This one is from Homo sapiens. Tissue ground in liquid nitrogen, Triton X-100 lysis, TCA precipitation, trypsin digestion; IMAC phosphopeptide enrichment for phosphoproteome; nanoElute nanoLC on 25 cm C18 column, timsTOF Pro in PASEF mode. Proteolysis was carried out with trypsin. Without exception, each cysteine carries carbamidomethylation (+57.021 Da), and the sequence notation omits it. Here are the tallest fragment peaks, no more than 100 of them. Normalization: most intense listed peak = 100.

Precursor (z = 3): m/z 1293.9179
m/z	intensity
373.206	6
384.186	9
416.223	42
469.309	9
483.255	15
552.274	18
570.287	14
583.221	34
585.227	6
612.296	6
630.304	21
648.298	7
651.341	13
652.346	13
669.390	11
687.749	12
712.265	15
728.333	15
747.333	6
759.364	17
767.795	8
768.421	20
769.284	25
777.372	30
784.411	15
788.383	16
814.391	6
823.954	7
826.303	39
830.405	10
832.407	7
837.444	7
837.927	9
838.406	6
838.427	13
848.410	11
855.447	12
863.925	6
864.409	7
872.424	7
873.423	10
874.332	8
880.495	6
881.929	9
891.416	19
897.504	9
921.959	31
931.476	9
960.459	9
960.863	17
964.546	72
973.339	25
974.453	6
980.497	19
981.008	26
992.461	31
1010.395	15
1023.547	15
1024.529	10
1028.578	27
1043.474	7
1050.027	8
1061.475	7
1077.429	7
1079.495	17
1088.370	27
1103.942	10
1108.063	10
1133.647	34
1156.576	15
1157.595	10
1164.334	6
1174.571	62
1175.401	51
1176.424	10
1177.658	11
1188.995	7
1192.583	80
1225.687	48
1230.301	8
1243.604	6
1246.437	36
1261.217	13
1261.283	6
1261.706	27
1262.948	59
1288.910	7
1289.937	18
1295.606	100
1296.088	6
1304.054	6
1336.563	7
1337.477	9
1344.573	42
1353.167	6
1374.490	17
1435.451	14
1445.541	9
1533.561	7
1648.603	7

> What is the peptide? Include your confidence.
SAVSPSTFNTSIPTNAVSVVSSVDSAQASDM[Oxidation]GGES[Phospho]PGSR (0.99)

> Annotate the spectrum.
int SVVS (373.21) | int PTNA (384.19) | y4 (416.22) | int PTNAV (483.26) | int PTNAVS (570.29) | y5 (583.22) | b7-H2O (612.30) | b7 (630.30) | int PSTFNT (648.30) | y13^2+ (687.75) | y6 (712.27) | y8-H3PO4 (728.33) | b8-H2O (759.36) | y7 (769.28) | b8 (777.37) | y8 (826.30) | b9 (891.42) | y19^2+ (960.86) | y9 (973.34) | b10-H2O (974.45) | b10 (992.46) | y20^2+ (1010.40) | b11-H2O (1061.48) | y11-H3PO4 (1077.43) | b11 (1079.50) | y10 (1088.37) | b12-H2O (1174.57) | y11 (1175.40) | b12 (1192.58) | y12 (1246.44) | y27^2+ (1344.57) | y13 (1374.49) | y14 (1445.54)

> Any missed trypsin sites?
Zero missed sites.